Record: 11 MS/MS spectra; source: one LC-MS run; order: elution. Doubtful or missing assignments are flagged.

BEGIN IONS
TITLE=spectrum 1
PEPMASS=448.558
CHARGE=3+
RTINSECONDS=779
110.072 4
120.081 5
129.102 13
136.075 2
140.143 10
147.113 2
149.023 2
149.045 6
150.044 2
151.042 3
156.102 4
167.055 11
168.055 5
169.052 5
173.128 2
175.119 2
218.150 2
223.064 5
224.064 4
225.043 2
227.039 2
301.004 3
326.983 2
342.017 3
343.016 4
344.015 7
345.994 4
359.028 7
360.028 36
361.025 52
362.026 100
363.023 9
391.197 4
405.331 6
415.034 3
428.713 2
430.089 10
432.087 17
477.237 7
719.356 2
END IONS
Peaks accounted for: {"110.072": "Imm-H", "120.081": "Imm-F", "129.102": "y1-H2O+", "147.113": "y1+", "218.150": "y2+", "391.197": "b3+", "428.713": "y7++", "477.237": "y8++", "719.356": "y6+"}
Proposed sequence: FKDPHK(lac)DGEAK
Est. probability: 35%
Other candidates: another sequence or form (prob. 65%)
Neutral mass: 1342.652 Da

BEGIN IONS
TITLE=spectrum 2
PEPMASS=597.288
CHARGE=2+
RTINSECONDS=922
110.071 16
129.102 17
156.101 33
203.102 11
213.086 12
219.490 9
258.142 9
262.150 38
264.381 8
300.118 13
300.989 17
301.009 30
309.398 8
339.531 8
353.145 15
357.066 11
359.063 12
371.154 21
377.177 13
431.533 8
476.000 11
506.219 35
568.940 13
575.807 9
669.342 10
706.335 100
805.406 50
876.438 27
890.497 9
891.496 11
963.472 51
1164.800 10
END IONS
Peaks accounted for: {"203.102": "a2+", "213.086": "b2-H2O+", "258.142": "internal SAV", "262.150": "y2+", "300.118": "b3-H2O+", "371.154": "b4-H2O+", "377.177": "y3+", "506.219": "y4+", "706.335": "y5+", "805.406": "y6+", "876.438": "y7+", "963.472": "y8+"}
Proposed sequence: ETSAVK(lac)EDSR
Est. probability: 90%
Other candidates: none in contention
Modified residues: lactylation on K6
Bond coverage: 7 of 9
Neutral mass: 1192.561 Da
Stretches of unproven order: E1-T2, S9-R10

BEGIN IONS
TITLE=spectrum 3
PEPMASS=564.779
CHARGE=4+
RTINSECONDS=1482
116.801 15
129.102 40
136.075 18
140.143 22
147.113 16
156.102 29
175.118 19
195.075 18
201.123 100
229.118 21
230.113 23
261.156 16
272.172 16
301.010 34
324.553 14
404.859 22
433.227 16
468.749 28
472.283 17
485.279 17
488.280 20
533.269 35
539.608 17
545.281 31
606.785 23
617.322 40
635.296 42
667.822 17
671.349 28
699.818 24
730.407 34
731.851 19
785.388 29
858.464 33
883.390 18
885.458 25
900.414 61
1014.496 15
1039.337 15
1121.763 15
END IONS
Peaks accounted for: {"129.102": "y1-H2O+", "147.113": "y1+", "261.156": "y2+", "404.859": "b10+++", "433.227": "b7++", "468.749": "b8++", "533.269": "b9++", "606.785": "b10++", "617.322": "y5+", "635.296": "b11++", "699.818": "b12++", "730.407": "y6+", "858.464": "y7+"}
Proposed sequence: K(lac)KHNDAVAEM(ox)GEQIDQLNK
Est. probability: 65%
Other candidates: KK(lac)HNDAVAEM(ox)GEQIDQLNK (prob. 20%); another sequence or form (prob. 15%)
Same sequence; the site is what is uncertain.
Neutral mass: 2255.087 Da

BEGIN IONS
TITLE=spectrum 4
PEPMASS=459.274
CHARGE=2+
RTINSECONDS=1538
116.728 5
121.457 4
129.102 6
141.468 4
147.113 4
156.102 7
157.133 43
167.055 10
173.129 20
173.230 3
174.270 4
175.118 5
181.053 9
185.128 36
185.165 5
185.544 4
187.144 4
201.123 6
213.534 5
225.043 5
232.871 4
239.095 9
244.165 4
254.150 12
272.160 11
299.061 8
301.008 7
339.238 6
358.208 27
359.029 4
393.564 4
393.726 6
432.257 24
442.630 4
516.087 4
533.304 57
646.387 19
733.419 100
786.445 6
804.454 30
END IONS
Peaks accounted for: {"157.133": "a2+", "173.129": "internal SL-CO", "175.118": "y1+", "185.128": "b2+", "201.123": "internal SL", "244.165": "a3+", "254.150": "b3-H2O+", "272.160": "b3+", "358.208": "y2-NH3+", "393.726": "y7-H2O++", "432.257": "y3+", "533.304": "y4+", "646.387": "y5+", "733.419": "y6+", "786.445": "y7-H2O+", "804.454": "y7+"}
Proposed sequence: LASLTGK(lac)R
Est. probability: 90%
Other candidates: none in contention
Modified residues: lactylation on K7
Bond coverage: 6 of 7
Neutral mass: 916.533 Da
Stretches of unproven order: G6-K7

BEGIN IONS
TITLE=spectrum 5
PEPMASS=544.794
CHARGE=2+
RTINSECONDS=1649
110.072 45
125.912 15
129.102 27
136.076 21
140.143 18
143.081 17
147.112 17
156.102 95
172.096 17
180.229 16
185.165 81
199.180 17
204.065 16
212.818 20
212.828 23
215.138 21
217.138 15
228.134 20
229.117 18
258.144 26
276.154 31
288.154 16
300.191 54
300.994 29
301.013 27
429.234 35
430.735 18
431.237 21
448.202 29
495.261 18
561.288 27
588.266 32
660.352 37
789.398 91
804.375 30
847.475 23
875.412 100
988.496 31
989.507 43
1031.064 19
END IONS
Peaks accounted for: {"129.102": "y1-H2O+", "147.112": "y1+", "258.144": "y2-H2O+", "276.154": "y2+", "300.191": "b2+", "429.234": "b3+", "448.202": "y4+", "495.261": "y8++", "561.288": "y5+", "660.352": "y6+", "789.398": "y7+", "989.507": "y8+"}
Proposed sequence: VK(lac)EVLGDEK
Est. probability: 90%
Other candidates: none in contention
Modified residues: lactylation on K2
Bond coverage: 7 of 8
Neutral mass: 1087.573 Da
Stretches of unproven order: G6-D7

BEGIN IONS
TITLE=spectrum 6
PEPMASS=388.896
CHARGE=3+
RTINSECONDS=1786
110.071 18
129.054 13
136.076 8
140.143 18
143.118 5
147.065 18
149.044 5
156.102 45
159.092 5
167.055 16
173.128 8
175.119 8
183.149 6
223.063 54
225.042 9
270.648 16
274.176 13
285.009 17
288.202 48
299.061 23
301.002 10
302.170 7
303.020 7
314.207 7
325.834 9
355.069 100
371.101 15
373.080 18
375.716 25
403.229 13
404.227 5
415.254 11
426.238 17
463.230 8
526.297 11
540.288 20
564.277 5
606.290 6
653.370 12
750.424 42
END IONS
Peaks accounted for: {"110.071": "Imm-H", "175.119": "y1+", "270.648": "y4++", "288.202": "y2+", "314.207": "b2+", "375.716": "y6++", "403.229": "y3+", "415.254": "b3+", "426.238": "y7++", "463.230": "internal PLHD", "526.297": "y8++", "540.288": "y4+", "653.370": "y5+", "750.424": "y6+"}
Proposed sequence: IK(lac)TPLHDIR
Est. probability: 90%
Other candidates: none in contention
Modified residues: lactylation on K2
Bond coverage: 8 of 8
Neutral mass: 1163.666 Da
Stretches of unproven order: none

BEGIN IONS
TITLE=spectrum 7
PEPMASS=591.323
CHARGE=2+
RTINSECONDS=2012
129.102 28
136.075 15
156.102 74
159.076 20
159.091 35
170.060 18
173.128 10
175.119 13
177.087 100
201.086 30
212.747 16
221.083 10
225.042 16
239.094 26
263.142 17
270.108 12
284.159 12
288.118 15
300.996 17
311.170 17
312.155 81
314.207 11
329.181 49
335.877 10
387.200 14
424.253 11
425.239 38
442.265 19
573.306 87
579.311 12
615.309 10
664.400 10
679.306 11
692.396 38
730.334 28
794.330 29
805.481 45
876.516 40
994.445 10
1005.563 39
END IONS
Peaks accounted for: {"136.075": "Imm-Y", "159.076": "y2-H2O+", "177.087": "y2+", "288.118": "y3-H2O+", "579.311": "b4+", "664.400": "a5+", "692.396": "b5+", "805.481": "b6+", "876.516": "b7+", "1005.563": "b8+"}
Proposed sequence: KYSK(lac)IIAESA
Est. probability: 90%
Other candidates: none in contention
Modified residues: lactylation on K4
Bond coverage: 5 of 9
Neutral mass: 1180.631 Da
Stretches of unproven order: K1-K4, S9-A10

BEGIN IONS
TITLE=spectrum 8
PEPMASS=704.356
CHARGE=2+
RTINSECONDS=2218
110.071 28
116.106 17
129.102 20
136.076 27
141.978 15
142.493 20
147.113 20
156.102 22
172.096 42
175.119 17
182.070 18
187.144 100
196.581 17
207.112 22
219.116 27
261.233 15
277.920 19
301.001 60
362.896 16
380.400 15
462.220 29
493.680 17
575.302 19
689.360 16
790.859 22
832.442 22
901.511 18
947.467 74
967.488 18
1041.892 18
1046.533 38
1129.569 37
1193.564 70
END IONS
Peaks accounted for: {"129.102": "y1-H2O+", "147.113": "y1+", "187.144": "a2+", "462.220": "y4+", "575.302": "y5+", "832.442": "y7+", "947.467": "y8+", "1046.533": "y9+", "1129.569": "y10-CH4SO+", "1193.564": "y10+"}
Proposed sequence: TIM(ox)VDGK(lac)IAEDK
Est. probability: 90%
Other candidates: none in contention
Modified residues: oxidation on M3 and lactylation on K7
Bond coverage: 7 of 11
Neutral mass: 1406.697 Da
Stretches of unproven order: T1-I2, G6-K7, A9-D11

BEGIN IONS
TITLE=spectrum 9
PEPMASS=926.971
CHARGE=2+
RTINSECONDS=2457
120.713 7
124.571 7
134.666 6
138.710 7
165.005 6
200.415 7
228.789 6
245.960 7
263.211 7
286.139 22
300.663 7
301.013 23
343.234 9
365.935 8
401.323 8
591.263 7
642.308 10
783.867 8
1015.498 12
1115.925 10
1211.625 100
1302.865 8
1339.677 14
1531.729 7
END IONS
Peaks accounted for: {"286.139": "b3+", "343.234": "y3+", "642.308": "b7+", "1015.498": "y8+", "1211.625": "y10+", "1339.677": "y12+"}
Proposed sequence: VADLDGAPVQDDK(lac)NPVK
Est. probability: 35%
Other candidates: another sequence or form (prob. 65%)
Neutral mass: 1851.927 Da

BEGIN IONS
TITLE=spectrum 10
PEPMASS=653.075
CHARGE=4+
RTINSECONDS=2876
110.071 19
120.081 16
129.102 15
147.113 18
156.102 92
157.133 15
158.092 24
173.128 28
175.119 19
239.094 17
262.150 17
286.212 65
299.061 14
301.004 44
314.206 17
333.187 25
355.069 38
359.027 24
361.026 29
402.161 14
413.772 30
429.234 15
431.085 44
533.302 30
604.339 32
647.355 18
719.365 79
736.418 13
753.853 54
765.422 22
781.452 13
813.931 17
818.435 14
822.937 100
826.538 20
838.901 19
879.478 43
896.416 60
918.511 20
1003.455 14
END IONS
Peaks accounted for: {"110.071": "Imm-H", "120.081": "Imm-F", "158.092": "a2+", "175.119": "y1+", "262.150": "y2+", "333.187": "y3+", "402.161": "b4+", "533.302": "y4+", "604.339": "y5+", "719.365": "y6+", "753.853": "b14++", "818.435": "y7+", "838.901": "b16++", "896.416": "b17++", "1003.455": "b19++"}
Proposed sequence: NADTILFHHEGGVDIGDVDAK(lac)ASR
Est. probability: 40%
Other candidates: another sequence or form (prob. 60%)
Neutral mass: 2608.271 Da

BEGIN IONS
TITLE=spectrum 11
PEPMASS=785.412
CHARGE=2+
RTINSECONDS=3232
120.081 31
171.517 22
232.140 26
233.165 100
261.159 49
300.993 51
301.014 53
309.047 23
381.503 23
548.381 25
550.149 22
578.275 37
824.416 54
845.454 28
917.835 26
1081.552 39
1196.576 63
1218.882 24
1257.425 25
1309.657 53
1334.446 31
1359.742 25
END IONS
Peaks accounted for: {"120.081": "Imm-F", "233.165": "a2+", "261.159": "b2+", "578.275": "y5+", "824.416": "y7+", "1081.552": "y9+", "1196.576": "y10+", "1309.657": "y11+"}
Proposed sequence: LFIDGK(lac)FVESNTK
Est. probability: 40%
Other candidates: another sequence or form (prob. 60%)
Neutral mass: 1568.809 Da

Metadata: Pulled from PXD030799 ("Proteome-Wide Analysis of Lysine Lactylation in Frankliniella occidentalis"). The sample was taken from Frankliniella sp. BIOUG14947-G11. Proteins were cut into peptides with trypsin. Fragmentation by HCD; spectra measured on Q Exactive HF.